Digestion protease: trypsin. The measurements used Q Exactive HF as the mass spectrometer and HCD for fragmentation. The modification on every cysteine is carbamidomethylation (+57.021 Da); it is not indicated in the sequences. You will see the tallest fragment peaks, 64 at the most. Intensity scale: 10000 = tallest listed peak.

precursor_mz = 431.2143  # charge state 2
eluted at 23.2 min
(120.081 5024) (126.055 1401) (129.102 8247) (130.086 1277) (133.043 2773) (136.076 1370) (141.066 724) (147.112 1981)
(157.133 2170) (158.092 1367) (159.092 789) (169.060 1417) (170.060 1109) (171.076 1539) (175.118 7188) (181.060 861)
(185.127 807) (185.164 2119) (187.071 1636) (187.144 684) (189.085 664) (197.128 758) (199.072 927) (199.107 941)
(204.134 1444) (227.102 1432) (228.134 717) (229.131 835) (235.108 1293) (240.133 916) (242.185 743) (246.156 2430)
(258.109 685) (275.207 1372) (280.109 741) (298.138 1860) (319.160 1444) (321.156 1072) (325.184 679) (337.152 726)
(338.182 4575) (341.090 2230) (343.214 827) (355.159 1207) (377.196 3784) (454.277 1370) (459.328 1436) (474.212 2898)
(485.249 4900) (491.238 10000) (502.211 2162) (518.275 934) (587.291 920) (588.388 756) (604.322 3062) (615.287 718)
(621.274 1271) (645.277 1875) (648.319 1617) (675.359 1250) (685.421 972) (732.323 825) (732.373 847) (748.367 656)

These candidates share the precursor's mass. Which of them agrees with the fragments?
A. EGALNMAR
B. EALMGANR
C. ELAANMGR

Candidate A: EGALNMAR.

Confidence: firm
Fragment assignments: 158.092 y1-NH3 | 169.060 b2-H2O | 175.118 y1 | 187.071 b2 | 229.131 y2-NH3 | 246.156 y2 | 258.109 b3 | 338.182 y6²⁺ | 377.196 y3 | 474.212 y4-NH3 | 491.238 y4 | 587.291 y5-NH3 | 604.322 y5 | 675.359 y6 | 732.373 y7